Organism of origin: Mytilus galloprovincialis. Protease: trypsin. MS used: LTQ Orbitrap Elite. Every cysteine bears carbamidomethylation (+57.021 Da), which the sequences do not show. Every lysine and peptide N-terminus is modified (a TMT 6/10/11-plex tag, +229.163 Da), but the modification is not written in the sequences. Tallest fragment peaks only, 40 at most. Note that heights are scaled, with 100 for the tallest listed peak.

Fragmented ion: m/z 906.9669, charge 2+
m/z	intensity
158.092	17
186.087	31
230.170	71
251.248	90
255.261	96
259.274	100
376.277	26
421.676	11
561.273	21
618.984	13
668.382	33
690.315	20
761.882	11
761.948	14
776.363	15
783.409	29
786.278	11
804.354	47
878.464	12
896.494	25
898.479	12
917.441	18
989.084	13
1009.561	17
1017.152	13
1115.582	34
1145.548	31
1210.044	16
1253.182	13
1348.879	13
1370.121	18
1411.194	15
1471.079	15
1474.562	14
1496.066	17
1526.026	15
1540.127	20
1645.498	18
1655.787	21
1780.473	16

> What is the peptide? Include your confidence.
TDDENIIDYEK (0.99)

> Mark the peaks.
230.170: cleaved tag, 804.354: b5, 668.382: y3, 1145.548: b8, 783.409: y4, 376.277: y1, 896.494: y5, 561.273: b3, 690.315: b4, 917.441: b6, 776.363: a5